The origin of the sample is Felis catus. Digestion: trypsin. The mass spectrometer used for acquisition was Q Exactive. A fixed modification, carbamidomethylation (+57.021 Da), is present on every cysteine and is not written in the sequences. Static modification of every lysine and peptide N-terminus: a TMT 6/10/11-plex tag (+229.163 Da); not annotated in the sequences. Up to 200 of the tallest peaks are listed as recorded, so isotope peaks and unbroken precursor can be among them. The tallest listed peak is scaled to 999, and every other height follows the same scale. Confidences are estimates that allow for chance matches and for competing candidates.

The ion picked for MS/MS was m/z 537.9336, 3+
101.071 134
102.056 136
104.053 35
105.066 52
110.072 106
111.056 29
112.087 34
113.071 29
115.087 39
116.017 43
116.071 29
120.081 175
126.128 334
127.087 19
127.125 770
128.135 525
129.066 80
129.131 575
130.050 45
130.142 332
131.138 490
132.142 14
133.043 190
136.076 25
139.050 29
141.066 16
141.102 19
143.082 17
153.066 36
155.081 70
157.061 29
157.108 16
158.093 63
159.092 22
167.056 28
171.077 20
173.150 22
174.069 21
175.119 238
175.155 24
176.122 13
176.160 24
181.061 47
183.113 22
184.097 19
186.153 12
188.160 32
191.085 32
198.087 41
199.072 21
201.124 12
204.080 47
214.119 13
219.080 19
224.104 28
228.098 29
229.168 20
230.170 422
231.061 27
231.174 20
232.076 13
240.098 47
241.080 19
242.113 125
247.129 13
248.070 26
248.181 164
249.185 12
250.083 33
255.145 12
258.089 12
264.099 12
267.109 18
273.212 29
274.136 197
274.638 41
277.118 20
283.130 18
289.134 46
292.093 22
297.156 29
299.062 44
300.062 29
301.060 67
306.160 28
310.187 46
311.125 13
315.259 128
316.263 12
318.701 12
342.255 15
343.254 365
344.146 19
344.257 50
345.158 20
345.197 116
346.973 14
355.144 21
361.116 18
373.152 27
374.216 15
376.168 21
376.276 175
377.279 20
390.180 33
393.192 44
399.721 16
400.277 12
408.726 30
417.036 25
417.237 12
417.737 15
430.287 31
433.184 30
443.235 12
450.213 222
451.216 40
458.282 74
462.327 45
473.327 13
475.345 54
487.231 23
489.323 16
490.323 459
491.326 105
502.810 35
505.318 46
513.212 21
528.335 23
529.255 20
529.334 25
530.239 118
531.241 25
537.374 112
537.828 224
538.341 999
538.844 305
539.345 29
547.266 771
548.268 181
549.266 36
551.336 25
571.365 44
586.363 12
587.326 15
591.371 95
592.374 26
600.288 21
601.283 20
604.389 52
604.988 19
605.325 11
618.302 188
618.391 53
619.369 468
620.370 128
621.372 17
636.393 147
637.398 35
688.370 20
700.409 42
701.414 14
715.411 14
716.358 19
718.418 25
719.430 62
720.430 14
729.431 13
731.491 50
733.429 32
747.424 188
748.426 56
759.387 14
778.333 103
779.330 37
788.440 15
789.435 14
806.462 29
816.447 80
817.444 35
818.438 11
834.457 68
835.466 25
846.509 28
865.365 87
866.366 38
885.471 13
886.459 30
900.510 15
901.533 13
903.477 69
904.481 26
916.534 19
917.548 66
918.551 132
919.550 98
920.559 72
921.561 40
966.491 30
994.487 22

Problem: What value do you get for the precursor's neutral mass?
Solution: The m/z less the proton mass (1.00728), all multiplied by 3, is 1610.779 Da.

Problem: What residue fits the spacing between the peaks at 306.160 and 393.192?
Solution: With a residue mass of 87.032, serine (S) matches the gap of 87.032.

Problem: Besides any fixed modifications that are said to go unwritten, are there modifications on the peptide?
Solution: No.

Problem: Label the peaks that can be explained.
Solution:
- imm. Q, 101.071
- imm. E, 102.056
- imm. M, 104.053
- imm. R-NH3, 112.087
- imm. F, 120.081
- reporter, 126.128
- internal PG-CO, 127.087
- reporter, 127.125
- reporter, 128.135
- reporter, 129.131
- reporter, 130.142
- reporter, 131.138
- reporter isotope, 132.142
- imm. C(cam), 133.043
- internal PG, 155.081
- y(1)-H2O, 157.108
- y(1)-NH3, 158.093
- y(1), 175.119
- y(1) isotope, 176.122
- internal SM-CO, 191.085
- internal CA-CO, 204.080
- internal SM, 219.080
- internal PGS-H2O, 224.104
- cleaved tag, 230.170
- cleaved tag isotope, 231.174
- internal CA, 232.076
- internal PGS, 242.113
- internal SC, 248.070
- y(5)++, 274.136
- y(5)++ isotope, 274.638
- internal FE, 277.118
- y(2)-NH3, 289.134
- y(2), 306.160
- a(1), 315.259
- a(1) isotope, 316.263
- b(1), 343.254
- b(1) isotope, 344.257
- internal PGSM, 373.152
- y(3)-NH3, 376.168
- y(3), 393.192
- y(8)++, 433.184
- y(4), 450.213
- y(4) isotope, 451.216
- a(2), 462.327
- b(2), 490.323
- b(2) isotope, 491.326
- y(5)-H2O, 529.255
- y(5)-NH3, 530.239
- y(5)-NH3 isotope, 531.241
- y(5), 547.266
- y(5) isotope, 548.268
- a(3), 591.371
- a(3) isotope, 592.374
- y(6)-H2O, 600.288
- y(6), 618.302
- b(3), 619.369
- b(3) isotope, 620.370
- b(3) 2nd isotope, 621.372
- a(4), 719.430
- a(4) isotope, 720.430
- b(4), 747.424
- b(4) isotope, 748.426
- y(7), 778.333
- y(7) isotope, 779.330
- a(5), 806.462
- b(5)-H2O, 816.447
- b(5)-H2O isotope, 817.444
- b(5), 834.457
- b(5) isotope, 835.466
- y(8), 865.365
- y(8) isotope, 866.366
- a(6), 966.491
- b(6), 994.487

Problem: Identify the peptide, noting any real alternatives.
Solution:
* IFEQSCAPGSMR - 99%

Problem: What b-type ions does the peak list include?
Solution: b1, b2, b3, b4, b5 and b6.

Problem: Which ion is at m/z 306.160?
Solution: That's y(2) at m/z 306.160, in other words the last 2 residues (MR), charge 1+.